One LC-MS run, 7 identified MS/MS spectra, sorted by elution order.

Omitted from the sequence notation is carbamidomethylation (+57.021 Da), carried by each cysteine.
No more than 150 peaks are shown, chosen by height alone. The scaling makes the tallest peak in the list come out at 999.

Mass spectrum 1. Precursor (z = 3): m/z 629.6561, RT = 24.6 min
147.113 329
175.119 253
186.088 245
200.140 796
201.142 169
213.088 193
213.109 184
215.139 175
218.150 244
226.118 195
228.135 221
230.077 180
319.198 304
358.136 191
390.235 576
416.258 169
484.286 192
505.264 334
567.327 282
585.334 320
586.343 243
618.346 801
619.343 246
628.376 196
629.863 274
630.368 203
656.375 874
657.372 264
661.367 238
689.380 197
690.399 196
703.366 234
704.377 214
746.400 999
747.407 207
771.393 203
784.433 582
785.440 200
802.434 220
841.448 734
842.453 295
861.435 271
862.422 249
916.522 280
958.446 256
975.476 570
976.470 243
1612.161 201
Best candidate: VRDLTAQGANDGALDATAK
Match confidence: secure, 99%
Other possibilities: none
Peaks accounted for: 147.113 -> y1; 218.150 -> y2; 319.198 -> y3; 390.235 -> y4; 505.264 -> y5; 618.346 -> y6; 689.380 -> y7; 746.400 -> y8; 861.435 -> y9; 975.476 -> y10; 484.286 -> b4; 585.334 -> b5; 656.375 -> b6; 784.433 -> b7; 841.448 -> b8; 200.140 -> y2-H2O; 958.446 -> y10-NH3; 567.327 -> b5-H2O; 862.422 -> b18-NH3++; 628.376 -> a6; 186.088 -> internal-QG; 215.139 -> internal-LT; 230.077 -> internal-ND; 358.136 -> internal-GAND; 201.142 -> y2-H2O isotope; 586.343 -> b5 isotope; 619.343 -> y6 isotope; 747.407 -> y8 isotope; 785.440 -> b7 isotope; 842.453 -> b8 isotope; 976.470 -> y10 isotope

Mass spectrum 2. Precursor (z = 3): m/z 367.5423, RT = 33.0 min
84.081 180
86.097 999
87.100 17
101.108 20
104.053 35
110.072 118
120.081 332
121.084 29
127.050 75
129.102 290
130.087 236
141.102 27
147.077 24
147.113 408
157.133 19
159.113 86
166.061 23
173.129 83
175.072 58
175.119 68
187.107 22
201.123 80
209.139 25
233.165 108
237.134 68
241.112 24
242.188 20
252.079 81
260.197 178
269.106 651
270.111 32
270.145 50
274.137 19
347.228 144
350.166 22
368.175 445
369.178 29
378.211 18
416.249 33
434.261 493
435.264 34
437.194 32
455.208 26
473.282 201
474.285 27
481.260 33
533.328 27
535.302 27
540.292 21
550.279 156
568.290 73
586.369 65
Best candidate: MHVLSVSSLK
Match confidence: secure, 99%
Other possibilities: none
Peaks accounted for: 147.113 -> y1; 260.197 -> y2; 347.228 -> y3; 434.261 -> y4; 533.328 -> y5; 269.106 -> b2; 481.260 -> b4; 568.290 -> b5; 129.102 -> y1-H2O; 130.087 -> y1-NH3; 242.188 -> y2-H2O; 416.249 -> y4-H2O; 350.166 -> b3-H2O; 550.279 -> b5-H2O; 241.112 -> a2; 540.292 -> a5; 147.077 -> internal-SS-CO; 159.113 -> internal-SV-CO; 173.129 -> internal-LS-CO; 175.072 -> internal-SS; 187.107 -> internal-SV; 201.123 -> internal-LS; 209.139 -> internal-HV-CO; 237.134 -> internal-HV; 274.137 -> internal-SVS; 84.081 -> Imm-K-NH3; 86.097 -> Imm-L/I; 101.108 -> Imm-K; 104.053 -> Imm-M; 110.072 -> Imm-H; 87.100 -> Imm-L/I isotope; 270.111 -> b2 isotope; 435.264 -> y4 isotope

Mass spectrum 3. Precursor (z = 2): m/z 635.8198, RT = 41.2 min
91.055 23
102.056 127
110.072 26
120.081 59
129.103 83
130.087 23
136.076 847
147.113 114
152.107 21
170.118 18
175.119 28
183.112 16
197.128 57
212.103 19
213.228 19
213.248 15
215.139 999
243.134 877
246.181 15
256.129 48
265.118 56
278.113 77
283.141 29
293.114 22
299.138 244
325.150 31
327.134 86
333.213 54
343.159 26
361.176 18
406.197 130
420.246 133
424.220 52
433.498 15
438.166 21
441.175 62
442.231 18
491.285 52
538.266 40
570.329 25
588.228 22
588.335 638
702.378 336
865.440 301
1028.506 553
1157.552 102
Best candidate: LEYYNPASSVK
Match confidence: secure, 99%
Other possibilities: none
Peaks accounted for: 147.113 -> y1; 246.181 -> y2; 333.213 -> y3; 420.246 -> y4; 491.285 -> y5; 588.335 -> y6; 702.378 -> y7; 865.440 -> y8; 1028.506 -> y9; 1157.552 -> y10; 243.134 -> b2; 406.197 -> b3; 129.103 -> y1-H2O; 130.087 -> y1-NH3; 570.329 -> y6-H2O; 424.220 -> y8-H2O++; 215.139 -> a2; 212.103 -> internal-NP; 256.129 -> internal-PAS; 265.118 -> internal-EY-CO; 278.113 -> internal-YN; 283.141 -> internal-NPA; 293.114 -> internal-EY; 299.138 -> internal-YY-CO; 327.134 -> internal-YY; 343.159 -> internal-PASS; 441.175 -> internal-YYN; 442.231 -> internal-PASSV; 102.056 -> Imm-E; 136.076 -> Imm-Y

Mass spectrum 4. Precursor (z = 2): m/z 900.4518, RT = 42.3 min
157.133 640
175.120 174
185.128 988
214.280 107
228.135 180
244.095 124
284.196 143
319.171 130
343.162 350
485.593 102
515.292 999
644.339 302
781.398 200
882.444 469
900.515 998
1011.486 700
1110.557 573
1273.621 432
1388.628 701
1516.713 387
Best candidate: AIVQDYVETHEPVGSR
Match confidence: secure, 99%
Other possibilities: none
Peaks accounted for: 175.120 -> y1; 319.171 -> y3; 515.292 -> y5; 644.339 -> y6; 781.398 -> y7; 882.444 -> y8; 1011.486 -> y9; 1110.557 -> y10; 1273.621 -> y11; 1388.628 -> y12; 1516.713 -> y13; 185.128 -> b2; 284.196 -> b3; 157.133 -> a2; 228.135 -> internal-VQ; 244.095 -> internal-QD; 343.162 -> internal-VQD

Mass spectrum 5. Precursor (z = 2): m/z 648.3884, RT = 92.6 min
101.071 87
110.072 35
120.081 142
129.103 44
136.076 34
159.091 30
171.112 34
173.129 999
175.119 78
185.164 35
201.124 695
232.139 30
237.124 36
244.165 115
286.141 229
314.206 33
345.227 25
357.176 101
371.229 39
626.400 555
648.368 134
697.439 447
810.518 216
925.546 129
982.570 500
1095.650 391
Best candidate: TVLGDIAPALLGR
Match confidence: secure, 99%
Other possibilities: none
Peaks accounted for: 175.119 -> y1; 232.139 -> y2; 345.227 -> y3; 626.400 -> y6; 697.439 -> y7; 810.518 -> y8; 925.546 -> y9; 982.570 -> y10; 1095.650 -> y11; 201.124 -> b2; 314.206 -> b3; 371.229 -> b4; 173.129 -> a2; 171.112 -> internal-LG; 286.141 -> internal-LGD; 357.176 -> internal-GDIA

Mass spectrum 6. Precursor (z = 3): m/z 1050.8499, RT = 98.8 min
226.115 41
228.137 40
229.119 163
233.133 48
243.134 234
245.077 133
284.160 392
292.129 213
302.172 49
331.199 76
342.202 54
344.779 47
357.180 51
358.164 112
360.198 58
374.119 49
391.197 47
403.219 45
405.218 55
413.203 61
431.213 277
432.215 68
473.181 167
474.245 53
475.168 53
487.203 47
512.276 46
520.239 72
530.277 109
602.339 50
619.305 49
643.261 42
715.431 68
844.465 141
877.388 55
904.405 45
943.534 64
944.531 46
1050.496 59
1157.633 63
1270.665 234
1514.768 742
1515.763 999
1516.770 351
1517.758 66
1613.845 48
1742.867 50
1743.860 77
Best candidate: STLEVEDDIYQVEVPM[Oxidation]EDVVEIKNGQR
Match confidence: probable, 90%
Other possibilities: none
Peaks accounted for: 360.198 -> y3; 474.245 -> y4; 602.339 -> y5; 715.431 -> y6; 844.465 -> y7; 943.534 -> y8; 1157.633 -> y10; 302.172 -> b3; 431.213 -> b4; 530.277 -> b5; 284.160 -> b3-H2O; 413.203 -> b4-H2O; 512.276 -> b5-H2O; 403.219 -> a4; 342.202 -> internal-LEV; 357.180 -> internal-QVE; 358.164 -> internal-EVE; 391.197 -> internal-YQV; 520.239 -> internal-DIYQ; 432.215 -> b4 isotope; 944.531 -> y8 isotope

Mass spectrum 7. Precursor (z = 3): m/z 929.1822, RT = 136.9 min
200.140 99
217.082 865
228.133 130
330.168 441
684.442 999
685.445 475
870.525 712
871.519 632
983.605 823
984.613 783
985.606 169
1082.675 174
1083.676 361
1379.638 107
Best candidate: SELFSVDSLRDAGVNLVIWPVSLLR
Match confidence: probable, 90%
Other possibilities: none
Peaks accounted for: 684.442 -> y6; 870.525 -> y7; 983.605 -> y8; 1082.675 -> y9; 217.082 -> b2; 330.168 -> b3; 200.140 -> internal-NL-CO; 228.133 -> internal-NL; 685.445 -> y6 isotope; 984.613 -> y8 isotope

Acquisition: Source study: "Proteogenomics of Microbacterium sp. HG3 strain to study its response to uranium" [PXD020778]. Species: Microbacterium sp. Conditions of this sample: strain: HG3. Proteins were proteolysed with trypsin. Note that the instrument was Q Exactive HF.